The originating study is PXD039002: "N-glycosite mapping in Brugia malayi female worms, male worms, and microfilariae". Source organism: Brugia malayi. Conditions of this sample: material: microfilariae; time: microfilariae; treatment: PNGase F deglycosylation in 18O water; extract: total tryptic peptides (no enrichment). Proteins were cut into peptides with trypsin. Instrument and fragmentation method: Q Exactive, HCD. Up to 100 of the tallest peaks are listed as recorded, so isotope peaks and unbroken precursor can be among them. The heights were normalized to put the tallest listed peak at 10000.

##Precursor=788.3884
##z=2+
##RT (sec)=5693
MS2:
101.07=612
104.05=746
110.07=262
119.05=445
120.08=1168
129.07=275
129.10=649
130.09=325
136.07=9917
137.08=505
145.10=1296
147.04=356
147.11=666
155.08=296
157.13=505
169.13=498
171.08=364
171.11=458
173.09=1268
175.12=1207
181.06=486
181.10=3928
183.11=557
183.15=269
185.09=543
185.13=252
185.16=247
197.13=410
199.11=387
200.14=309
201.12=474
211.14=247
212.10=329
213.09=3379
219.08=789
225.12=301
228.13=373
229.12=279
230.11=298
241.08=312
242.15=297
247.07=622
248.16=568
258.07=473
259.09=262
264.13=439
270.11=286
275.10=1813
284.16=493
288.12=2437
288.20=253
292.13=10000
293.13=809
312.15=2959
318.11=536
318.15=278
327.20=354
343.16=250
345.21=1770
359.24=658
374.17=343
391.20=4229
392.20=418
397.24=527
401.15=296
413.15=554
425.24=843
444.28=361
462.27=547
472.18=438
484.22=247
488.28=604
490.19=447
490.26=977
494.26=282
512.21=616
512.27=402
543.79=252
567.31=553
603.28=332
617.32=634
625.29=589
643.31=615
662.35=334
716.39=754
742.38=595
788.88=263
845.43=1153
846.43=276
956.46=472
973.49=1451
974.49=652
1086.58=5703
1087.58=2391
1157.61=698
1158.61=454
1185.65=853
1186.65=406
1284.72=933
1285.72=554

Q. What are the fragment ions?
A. 175.12 [y1+]; 288.20 [y2+]; 359.24 [y3+]; 488.28 [y4+]; 617.32 [y5+]; 716.39 [y6+]; 845.43 [y7+]; 973.49 [y8+]; 1086.58 [y9+]; 543.79 [y9++]; 1157.61 [y10+]; 173.09 [b2+]; 288.12 [b3+]; 490.19 [b5+]; 603.28 [b6+]; 956.46 [y8-NH3+]; 155.08 [b2-H2O+]; 270.11 [b3-H2O+]; 401.15 [b4-H2O+]; 472.18 [b5-H2O+]; 145.10 [a2+]; 318.11 [internal ADM]; 101.07 [immonium Q]; 104.05 [immonium M]; 846.43 [y7+ 13C]; 974.49 [y8+ 13C]; 1087.58 [y9+ 13C]; 1158.61 [y10+ 13C]

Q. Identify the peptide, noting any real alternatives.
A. TADMALQEVEEAIR
Confidence: 99%
Likely interfering peptide: YQVVPDVISMVPTK (2+, m/z 788.43): 147.11 [y1+]; 248.16 [y2+]; 292.13 [b2+]; 345.21 [y3+]; 391.20 [b3+]; 444.28 [y4+]; 490.26 [b4+]; 662.35 [y6+]; 1185.65 [y11+]; 1284.72 [y12+]